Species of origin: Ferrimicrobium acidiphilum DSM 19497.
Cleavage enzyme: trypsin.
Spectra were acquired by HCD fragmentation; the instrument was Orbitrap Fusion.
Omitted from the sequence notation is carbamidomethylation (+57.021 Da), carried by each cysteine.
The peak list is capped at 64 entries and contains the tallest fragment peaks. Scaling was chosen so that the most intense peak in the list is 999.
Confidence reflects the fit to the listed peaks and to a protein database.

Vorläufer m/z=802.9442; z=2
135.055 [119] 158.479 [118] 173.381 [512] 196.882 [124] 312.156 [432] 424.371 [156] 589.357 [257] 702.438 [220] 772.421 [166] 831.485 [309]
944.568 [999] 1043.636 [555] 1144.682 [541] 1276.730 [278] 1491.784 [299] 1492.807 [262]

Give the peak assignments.
589.357,y5
702.438,y6
831.485,y7
944.568,y8
1043.636,y9
1144.682,y10
1491.784,y13
312.156,b3-H2O

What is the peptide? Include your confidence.
ISEMTVIELSELLK
Confidence: near certain

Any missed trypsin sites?
No.

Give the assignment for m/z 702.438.
Ion: y6. m/z: 702.438. Corresponds to the last 6 residues (LSELLK), charge 1+.

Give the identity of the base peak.
The ion y8 accounts for m/z 944.568: the last 8 residues (IELSELLK), charge 1+.

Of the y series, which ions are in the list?
y5, y6, y7, y8, y9, y10 and y13.